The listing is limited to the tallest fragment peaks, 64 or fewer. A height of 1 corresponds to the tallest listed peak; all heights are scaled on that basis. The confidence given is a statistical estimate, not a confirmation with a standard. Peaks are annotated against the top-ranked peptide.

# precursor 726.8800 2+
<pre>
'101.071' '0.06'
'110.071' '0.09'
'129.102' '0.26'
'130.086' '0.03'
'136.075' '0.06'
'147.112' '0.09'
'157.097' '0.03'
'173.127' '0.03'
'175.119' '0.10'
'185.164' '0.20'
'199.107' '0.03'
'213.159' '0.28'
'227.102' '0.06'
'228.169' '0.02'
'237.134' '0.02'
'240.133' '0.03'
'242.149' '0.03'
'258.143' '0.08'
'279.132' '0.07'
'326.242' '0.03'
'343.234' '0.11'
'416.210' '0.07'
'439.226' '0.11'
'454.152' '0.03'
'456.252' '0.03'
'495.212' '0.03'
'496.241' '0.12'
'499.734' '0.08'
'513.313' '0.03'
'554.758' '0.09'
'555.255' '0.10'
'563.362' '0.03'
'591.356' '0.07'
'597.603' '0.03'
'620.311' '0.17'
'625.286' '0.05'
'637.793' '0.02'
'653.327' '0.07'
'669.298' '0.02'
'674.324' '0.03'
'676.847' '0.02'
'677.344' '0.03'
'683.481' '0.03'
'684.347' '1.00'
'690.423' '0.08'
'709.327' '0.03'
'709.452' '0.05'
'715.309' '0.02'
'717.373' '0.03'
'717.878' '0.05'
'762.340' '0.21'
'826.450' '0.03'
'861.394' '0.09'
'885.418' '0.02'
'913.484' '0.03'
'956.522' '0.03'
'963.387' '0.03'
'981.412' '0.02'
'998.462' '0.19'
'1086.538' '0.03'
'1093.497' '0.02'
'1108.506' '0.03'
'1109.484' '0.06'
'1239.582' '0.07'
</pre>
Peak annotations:
101.07 imm(Q)
110.07 imm(H)
129.10 y1-H2O
130.09 y1-NH3
136.08 imm(Y)
147.11 y1
185.16 a2
213.16 b2
237.13 internal HV
242.15 internal LQ
258.14 y2-H2O
326.24 b3
496.24 y4
499.73 y8++
554.76 y9-H2O++
555.26 y9-NH3++
563.36 a5
591.36 b5
620.31 y10++
625.29 y5
653.33 b11++
676.85 y11++
677.34 y11++ 13C
690.42 b6
717.37 precursor-H2O++
717.88 precursor-NH3++
762.34 y6
861.39 y7
956.52 b8
998.46 y8
1108.51 y9-H2O
1109.48 y9-NH3
1239.58 y10
Candidates, best first: {"VLLQHVHEGYEK at M+1": 0.90}
Molecular formula: C66H102N18O19
Calculated monoisotopic mass: 1450.7569 Da
Intensity explained: 57%
Backbone bonds with an ion: 9 of 11
Protein match: E3 ubiquitin-protein ligase ARIH1 (ARIH1, Q9Y4X5)
Location: 538-549
Neutral mass: 1451.745 Da (M+1 peak)
Order not fixed by the main ion series: G9-E11

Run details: Source species: Homo sapiens. Which fragmentation method? HCD.